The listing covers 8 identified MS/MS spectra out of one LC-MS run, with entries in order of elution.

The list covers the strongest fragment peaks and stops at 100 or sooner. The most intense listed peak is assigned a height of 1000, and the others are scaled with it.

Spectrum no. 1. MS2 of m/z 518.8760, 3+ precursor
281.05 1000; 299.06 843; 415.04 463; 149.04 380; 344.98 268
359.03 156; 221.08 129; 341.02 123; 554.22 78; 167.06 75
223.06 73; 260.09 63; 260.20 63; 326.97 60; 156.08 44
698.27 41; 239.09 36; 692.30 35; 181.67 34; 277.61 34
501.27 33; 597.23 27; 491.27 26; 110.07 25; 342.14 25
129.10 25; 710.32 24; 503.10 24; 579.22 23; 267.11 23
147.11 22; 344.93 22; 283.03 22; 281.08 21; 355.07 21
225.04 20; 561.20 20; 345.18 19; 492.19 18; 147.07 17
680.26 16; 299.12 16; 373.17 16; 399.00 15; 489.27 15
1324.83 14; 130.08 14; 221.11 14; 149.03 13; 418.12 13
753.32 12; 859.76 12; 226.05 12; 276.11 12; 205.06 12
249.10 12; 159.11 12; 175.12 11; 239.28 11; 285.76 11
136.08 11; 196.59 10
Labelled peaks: 156.08 -> y1, 342.14 -> y3, 554.22 -> y5, 277.61 -> y5++, 698.27 -> y7, 267.11 -> b2, 597.23 -> b5, 299.12 -> b5++, 710.32 -> b6, 680.26 -> y7-H2O, 249.10 -> b2-H2O, 492.19 -> b4-H2O, 579.22 -> b5-H2O, 692.30 -> b6-H2O, 110.07 -> Imm-H
Match: EHQDSIM[+15.9949]GSPDGEH
Conf.: 0.90
Protein's organism: Mycobacterium tuberculosis

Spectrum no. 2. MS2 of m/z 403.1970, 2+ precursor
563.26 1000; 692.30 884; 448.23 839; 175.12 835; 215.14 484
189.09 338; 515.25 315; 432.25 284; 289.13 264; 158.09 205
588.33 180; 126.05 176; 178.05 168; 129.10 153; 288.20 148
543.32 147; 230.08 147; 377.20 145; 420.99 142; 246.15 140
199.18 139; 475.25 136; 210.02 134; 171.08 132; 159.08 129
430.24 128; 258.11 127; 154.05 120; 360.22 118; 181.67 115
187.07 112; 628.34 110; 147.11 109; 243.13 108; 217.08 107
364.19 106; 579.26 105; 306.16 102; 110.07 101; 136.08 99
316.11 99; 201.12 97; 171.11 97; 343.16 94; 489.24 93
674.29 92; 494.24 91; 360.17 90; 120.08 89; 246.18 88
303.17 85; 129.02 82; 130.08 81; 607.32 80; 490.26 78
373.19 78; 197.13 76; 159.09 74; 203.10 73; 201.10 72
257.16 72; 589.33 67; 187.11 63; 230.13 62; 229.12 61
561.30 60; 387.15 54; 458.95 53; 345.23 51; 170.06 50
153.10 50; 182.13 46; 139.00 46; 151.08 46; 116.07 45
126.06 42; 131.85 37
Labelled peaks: 175.12 -> y1, 306.16 -> y2, 377.20 -> y3, 448.23 -> y4, 563.26 -> y5, 692.30 -> y6, 243.13 -> b2, 158.09 -> y1-NH3, 289.13 -> y2-NH3, 360.17 -> y3-NH3, 674.29 -> y6-H2O, 215.14 -> a2, 159.08 -> internal-DA-CO, 187.07 -> internal-DA, 258.11 -> internal-DAA, 316.11 -> internal-EDA
Match: IEDAAMR
Conf.: 0.99
Protein's organism: Mycobacterium tuberculosis

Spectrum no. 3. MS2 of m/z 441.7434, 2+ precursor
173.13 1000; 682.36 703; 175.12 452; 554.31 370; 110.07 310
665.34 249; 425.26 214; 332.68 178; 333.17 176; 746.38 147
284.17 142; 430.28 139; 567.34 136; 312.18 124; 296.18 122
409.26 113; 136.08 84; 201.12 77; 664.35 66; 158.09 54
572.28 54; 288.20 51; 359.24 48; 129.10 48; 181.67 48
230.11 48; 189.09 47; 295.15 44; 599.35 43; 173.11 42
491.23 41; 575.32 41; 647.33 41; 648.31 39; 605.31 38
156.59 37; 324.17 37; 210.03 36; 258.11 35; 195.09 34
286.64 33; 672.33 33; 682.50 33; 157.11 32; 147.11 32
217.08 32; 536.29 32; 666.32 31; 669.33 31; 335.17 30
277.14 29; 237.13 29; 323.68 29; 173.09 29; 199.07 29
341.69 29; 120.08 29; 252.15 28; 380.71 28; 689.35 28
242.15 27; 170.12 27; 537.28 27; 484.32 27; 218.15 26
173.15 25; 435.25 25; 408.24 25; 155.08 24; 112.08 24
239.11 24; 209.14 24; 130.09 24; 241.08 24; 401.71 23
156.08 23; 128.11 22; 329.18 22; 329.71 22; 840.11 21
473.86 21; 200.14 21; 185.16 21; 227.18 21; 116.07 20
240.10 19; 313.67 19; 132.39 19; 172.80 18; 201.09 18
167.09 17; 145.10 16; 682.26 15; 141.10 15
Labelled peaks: 175.12 -> y1, 312.18 -> y2, 425.26 -> y3, 554.31 -> y4, 682.36 -> y5, 341.69 -> y5++, 201.12 -> b2, 329.18 -> b3, 157.11 -> y1-H2O, 158.09 -> y1-NH3, 295.15 -> y2-NH3, 536.29 -> y4-H2O, 537.28 -> y4-NH3, 664.35 -> y5-H2O, 665.34 -> y5-NH3, 332.68 -> y5-H2O++, 333.17 -> y5-NH3++, 173.13 -> a2, 230.11 -> internal-QE-CO, 240.10 -> internal-QE-H2O, 242.15 -> internal-LQ, 258.11 -> internal-QE, 110.07 -> Imm-H
Match: SLQELHR
Conf.: 0.98
Protein's organism: Mycobacterium tuberculosis

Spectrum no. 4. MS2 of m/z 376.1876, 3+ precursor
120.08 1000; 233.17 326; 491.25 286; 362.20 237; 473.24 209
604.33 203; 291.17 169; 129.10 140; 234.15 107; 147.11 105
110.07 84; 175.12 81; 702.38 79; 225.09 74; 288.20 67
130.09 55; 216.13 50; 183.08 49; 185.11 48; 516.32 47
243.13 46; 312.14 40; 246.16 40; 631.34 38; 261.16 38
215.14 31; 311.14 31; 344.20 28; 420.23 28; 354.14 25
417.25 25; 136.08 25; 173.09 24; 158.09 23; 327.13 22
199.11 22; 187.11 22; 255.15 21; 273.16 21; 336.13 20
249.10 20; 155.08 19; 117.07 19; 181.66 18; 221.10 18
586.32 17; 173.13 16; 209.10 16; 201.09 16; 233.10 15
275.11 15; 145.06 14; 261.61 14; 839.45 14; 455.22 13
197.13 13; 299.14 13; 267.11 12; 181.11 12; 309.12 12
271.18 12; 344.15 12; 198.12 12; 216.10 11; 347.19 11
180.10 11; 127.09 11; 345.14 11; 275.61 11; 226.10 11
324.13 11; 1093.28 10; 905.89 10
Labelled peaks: 175.12 -> y1, 288.20 -> y2, 417.25 -> y3, 516.32 -> y4, 631.34 -> y5, 702.38 -> y6, 839.45 -> y7, 420.23 -> y7++, 158.09 -> y1-NH3, 271.18 -> y2-NH3, 110.07 -> Imm-H
Match: ASEHADVEIR
Conf.: 0.90
Protein's organism: Mycobacterium tuberculosis
Probable co-eluting peptide: FLEAGSK, charge 2, m/z 376.20; its peaks: 147.11 -> y1, 234.15 -> y2, 261.16 -> b2, 291.17 -> y3, 362.20 -> y4, 491.25 -> y5, 604.33 -> y6

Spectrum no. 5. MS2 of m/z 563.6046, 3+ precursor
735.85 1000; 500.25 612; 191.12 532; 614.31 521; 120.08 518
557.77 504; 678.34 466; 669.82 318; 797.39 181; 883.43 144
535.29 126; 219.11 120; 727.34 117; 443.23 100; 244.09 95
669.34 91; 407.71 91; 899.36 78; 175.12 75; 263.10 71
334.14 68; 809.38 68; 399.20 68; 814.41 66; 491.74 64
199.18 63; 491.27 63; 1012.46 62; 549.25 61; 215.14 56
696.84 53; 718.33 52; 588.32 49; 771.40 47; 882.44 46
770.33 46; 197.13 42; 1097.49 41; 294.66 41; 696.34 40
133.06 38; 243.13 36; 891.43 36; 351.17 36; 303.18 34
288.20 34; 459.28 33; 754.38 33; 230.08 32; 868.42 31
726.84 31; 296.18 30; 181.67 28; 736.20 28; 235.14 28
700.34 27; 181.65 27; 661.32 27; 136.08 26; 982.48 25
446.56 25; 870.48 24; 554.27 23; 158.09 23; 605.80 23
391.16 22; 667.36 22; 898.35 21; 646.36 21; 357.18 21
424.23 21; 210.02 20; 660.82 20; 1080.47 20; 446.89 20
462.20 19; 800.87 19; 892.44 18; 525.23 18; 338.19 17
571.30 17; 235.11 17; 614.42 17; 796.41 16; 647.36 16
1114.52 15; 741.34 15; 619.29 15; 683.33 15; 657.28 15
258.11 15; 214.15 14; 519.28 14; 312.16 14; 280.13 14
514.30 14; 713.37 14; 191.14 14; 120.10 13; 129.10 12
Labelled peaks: 175.12 -> y1, 303.18 -> y2, 459.28 -> y3, 588.32 -> y4, 294.66 -> y4++, 814.41 -> y6, 407.71 -> y6++, 443.23 -> y7++, 500.25 -> y8++, 1114.52 -> y9, 557.77 -> y9++, 614.31 -> y10++, 678.34 -> y11++, 735.85 -> y12++, 809.38 -> y13++, 219.11 -> b2, 334.14 -> b3, 462.20 -> b4, 158.09 -> y1-NH3, 700.34 -> y5-NH3, 796.41 -> y6-H2O, 797.39 -> y6-NH3, 399.20 -> y6-NH3++, 868.42 -> y7-NH3, 491.74 -> y8-NH3++, 1097.49 -> y9-NH3, 549.25 -> y9-NH3++, 669.34 -> y11-H2O++, 669.82 -> y11-NH3++, 726.84 -> y12-H2O++, 727.34 -> y12-NH3++, 800.87 -> y13-NH3++, 191.12 -> a2, 230.08 -> internal-DN, 244.09 -> internal-DQ, 263.10 -> internal-FD, 357.18 -> internal-DQI, 391.16 -> internal-FDQ, 120.08 -> Imm-F
Match: AFDQIDNAPEERQR
Conf.: 0.99
Protein's organism: Mycobacterium tuberculosis

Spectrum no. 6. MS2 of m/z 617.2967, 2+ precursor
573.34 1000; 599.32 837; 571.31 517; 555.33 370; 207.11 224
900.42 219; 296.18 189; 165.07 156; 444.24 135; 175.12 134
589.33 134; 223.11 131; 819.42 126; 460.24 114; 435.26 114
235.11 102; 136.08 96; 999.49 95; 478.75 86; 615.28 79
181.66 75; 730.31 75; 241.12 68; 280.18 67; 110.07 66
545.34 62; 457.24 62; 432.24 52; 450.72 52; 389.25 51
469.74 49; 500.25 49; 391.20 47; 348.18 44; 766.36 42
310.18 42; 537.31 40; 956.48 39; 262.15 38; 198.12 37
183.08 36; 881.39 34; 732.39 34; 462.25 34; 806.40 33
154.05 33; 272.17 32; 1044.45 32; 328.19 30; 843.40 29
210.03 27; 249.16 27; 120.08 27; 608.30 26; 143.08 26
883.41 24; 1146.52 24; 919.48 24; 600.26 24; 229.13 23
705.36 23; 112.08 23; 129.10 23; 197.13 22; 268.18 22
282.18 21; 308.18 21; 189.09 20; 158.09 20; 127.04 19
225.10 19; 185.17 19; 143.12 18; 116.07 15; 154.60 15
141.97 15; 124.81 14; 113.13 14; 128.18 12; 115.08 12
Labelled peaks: 175.12 -> y1, 262.15 -> y2, 615.28 -> y5, 730.31 -> y6, 900.42 -> y8, 450.72 -> y8++, 999.49 -> y9, 500.25 -> y9++, 235.11 -> b2, 391.20 -> b4, 843.40 -> b8, 158.09 -> y1-NH3, 207.11 -> a2, 110.07 -> Imm-H, 120.08 -> Imm-F
Match: SFVGLDSHESR
Conf.: 0.99
Protein's organism: Mycobacterium tuberculosis

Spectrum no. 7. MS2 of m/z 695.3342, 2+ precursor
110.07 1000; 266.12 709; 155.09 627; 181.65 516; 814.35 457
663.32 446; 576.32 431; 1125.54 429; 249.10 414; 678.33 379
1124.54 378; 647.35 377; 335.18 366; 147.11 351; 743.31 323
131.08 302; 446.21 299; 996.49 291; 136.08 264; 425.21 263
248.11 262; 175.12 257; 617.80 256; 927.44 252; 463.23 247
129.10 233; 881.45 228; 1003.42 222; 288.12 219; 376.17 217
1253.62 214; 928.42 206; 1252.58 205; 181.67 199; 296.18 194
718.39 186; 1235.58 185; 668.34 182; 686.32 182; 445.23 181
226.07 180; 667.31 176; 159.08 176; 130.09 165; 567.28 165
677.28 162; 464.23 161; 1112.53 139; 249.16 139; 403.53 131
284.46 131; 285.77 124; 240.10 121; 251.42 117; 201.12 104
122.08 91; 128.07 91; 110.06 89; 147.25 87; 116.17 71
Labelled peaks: 147.11 -> y1, 335.18 -> y3, 463.23 -> y4, 576.32 -> y5, 647.35 -> y6, 718.39 -> y7, 881.45 -> y8, 996.49 -> y9, 1124.54 -> y10, 1252.58 -> y11, 266.12 -> b2, 743.31 -> b6, 814.35 -> b7, 927.44 -> b8, 1112.53 -> b10, 129.10 -> y1-H2O, 130.09 -> y1-NH3, 445.23 -> y4-H2O, 446.21 -> y4-NH3, 1235.58 -> y11-NH3, 617.80 -> y11-H2O++, 248.11 -> b2-H2O, 249.10 -> b2-NH3, 376.17 -> b3-H2O, 686.32 -> parent-H2O++, 110.07 -> Imm-H, 136.08 -> Imm-Y, 1125.54 -> y10 isotope
Match: HQQDYAALQGMK
Conf.: 0.99
Protein's organism: Mycobacterium tuberculosis

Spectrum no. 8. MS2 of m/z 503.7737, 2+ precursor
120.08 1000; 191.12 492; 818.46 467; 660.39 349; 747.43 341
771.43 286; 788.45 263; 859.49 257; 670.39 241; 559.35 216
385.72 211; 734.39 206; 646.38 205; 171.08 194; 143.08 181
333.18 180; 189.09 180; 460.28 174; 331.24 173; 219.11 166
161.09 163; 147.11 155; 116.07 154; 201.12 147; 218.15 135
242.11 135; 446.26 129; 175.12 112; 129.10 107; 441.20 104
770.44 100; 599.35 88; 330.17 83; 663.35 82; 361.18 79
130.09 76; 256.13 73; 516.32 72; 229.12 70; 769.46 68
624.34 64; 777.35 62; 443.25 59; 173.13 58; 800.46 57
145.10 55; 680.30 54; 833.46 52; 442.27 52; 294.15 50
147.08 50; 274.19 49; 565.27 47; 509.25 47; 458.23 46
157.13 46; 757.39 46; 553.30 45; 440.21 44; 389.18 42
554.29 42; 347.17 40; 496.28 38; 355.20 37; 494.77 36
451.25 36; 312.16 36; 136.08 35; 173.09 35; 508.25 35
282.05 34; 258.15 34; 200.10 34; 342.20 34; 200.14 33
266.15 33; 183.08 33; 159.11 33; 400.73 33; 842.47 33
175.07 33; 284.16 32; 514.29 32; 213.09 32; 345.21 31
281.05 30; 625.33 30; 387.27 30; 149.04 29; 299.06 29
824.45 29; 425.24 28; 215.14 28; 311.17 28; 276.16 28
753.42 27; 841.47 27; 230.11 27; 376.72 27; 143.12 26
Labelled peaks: 147.11 -> y1, 276.16 -> y2, 333.18 -> y3, 446.26 -> y4, 559.35 -> y5, 646.38 -> y6, 747.43 -> y7, 818.46 -> y8, 189.09 -> b2, 129.10 -> y1-H2O, 130.09 -> y1-NH3, 258.15 -> y2-H2O, 800.46 -> y8-H2O, 400.73 -> y8-H2O++, 171.08 -> b2-H2O, 242.11 -> b3-H2O, 161.09 -> a2, 494.77 -> parent-H2O++
Match: STATSLLGEK
Conf.: 0.99
Protein's organism: Mycobacterium tuberculosis
Probable co-eluting peptide: FAQTVELAK, charge 2, m/z 503.78; its peaks: 218.15 -> y2, 219.11 -> b2, 331.24 -> y3, 347.17 -> b3, 460.28 -> y4, 660.39 -> y6, 788.45 -> y7, 859.49 -> y8

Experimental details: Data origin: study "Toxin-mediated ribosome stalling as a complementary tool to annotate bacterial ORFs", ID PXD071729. The analysed material came from Mycobacterium tuberculosis H37Rv. Proteins were digested with trypsin. Data acquired on Orbitrap Eclipse.